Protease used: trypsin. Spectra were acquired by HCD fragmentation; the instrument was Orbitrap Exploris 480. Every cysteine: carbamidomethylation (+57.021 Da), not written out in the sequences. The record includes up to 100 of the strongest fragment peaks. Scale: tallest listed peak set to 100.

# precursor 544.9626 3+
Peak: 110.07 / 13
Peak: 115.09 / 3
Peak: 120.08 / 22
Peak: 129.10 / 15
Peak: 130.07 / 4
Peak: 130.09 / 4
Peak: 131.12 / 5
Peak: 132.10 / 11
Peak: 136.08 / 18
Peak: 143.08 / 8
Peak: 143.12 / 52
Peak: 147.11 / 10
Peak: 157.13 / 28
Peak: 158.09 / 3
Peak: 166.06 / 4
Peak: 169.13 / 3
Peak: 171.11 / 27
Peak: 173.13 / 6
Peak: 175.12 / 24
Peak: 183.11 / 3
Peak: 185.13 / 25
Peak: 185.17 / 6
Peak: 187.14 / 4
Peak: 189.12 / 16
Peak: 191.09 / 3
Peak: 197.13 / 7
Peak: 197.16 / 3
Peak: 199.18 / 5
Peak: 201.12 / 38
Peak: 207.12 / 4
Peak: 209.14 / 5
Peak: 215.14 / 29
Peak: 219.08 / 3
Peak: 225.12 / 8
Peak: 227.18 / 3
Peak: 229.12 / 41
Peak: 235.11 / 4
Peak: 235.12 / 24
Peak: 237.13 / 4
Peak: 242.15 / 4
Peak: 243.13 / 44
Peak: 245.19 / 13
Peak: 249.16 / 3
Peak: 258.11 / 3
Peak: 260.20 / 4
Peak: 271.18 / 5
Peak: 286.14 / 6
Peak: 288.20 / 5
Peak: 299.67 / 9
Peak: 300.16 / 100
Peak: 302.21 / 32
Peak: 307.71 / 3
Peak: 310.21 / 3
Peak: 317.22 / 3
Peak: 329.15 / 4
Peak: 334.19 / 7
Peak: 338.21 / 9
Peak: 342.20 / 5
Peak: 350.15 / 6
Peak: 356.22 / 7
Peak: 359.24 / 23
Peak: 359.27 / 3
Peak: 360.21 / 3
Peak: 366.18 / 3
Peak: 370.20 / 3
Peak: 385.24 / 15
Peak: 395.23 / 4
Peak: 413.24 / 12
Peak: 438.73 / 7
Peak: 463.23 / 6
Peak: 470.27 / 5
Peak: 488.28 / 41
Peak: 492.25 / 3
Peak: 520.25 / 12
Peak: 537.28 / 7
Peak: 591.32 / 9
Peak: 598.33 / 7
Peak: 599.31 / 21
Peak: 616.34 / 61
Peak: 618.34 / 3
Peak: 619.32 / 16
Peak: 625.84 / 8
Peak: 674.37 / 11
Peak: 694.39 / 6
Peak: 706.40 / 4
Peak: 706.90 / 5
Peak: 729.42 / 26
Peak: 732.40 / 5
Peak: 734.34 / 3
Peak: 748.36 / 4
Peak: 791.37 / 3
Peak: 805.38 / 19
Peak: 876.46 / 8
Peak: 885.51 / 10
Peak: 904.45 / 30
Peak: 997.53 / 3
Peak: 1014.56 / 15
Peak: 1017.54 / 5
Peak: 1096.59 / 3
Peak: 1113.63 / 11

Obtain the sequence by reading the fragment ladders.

The precursor ion at m/z 544.9626 carries charge 3+, so its neutral mass is 1631.866 Da.

y series from the C-terminal end, starting value H2O + H+ (19.018):
y1 175.12: +156.10 = R
y2 288.20: +113.08 = L/I
y3 359.24: +71.04 = A
y4 488.28: +129.04 = E
y5 616.34: +128.06 = Q
y6 729.42: +113.08 = L/I
y? 885.51: +156.09 = a gap consistent with R, or G + V
y? 1014.56: +129.05 = E
y? 1113.63: +99.07 = V
Delta (MH+ - last y): 519.24 = a gap that this step does not resolve

Stepping through the b ions from the N-terminus, beginning from a proton (1.007):
b2 171.11: +170.10 = a gap consistent with A + V, or G + L/I
b3 286.14: +115.03 = D
b5 520.25: +234.11 = a gap consistent with A + Y, or F + S, or H + P
b6 619.32: +99.07 = V
b7 748.36: +129.04 = E
b8 805.38: +57.02 = G
b9 904.45: +99.07 = V
b10 1017.54: +113.09 = L/I

Combined: <170.10>D<234.11>VEGVLQEALR. These steps give only the mass of each gap. Read L as L or I.

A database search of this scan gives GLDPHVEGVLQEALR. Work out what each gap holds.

GL weighs 170.106, for the gap of 170.10.
PH weighs 234.112, for the gap of 234.11.
The whole peptide comes to 1631.863 Da, against 1631.866 measured.

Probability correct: 0.99
Explained peaks: 110.07 (immonium H); 143.12 (a2); 157.13 (internal-AL-CO); 158.09 (y1-NH3); 171.11 (b2); 175.12 (y1); 185.13 (internal-AL); 201.12 (internal-LD-CO); 207.12 (internal-PH-CO); 209.14 (internal-HV-CO); 229.12 (internal-LD); 235.12 (internal-PH); 237.13 (internal-HV); 242.15 (internal-LQ); 258.11 (internal-QE); 271.18 (y2-NH3); 286.14 (b3); 288.20 (y2); 299.67 (y5-H2O++); 329.15 (internal-QEA); 334.19 (internal-PHV); 350.15 (internal-DPH); 359.24 (y3); 366.18 (internal-HVE); 463.23 (internal-LDPH); 470.27 (y4-H2O); 488.28 (y4); 492.25 (a5); 520.25 (b5); 591.32 (a6); 598.33 (y5-H2O); 599.31 (y5-NH3); 616.34 (y5); 619.32 (b6); 625.84 (y11++); 674.37 (y12++); 729.42 (y6); 748.36 (b7); 805.38 (b8); 876.46 (a9); 885.51 (y8); 904.45 (b9); 997.53 (y9-NH3); 1014.56 (y9); 1017.54 (b10); 1096.59 (y10-NH3); 1113.63 (y10)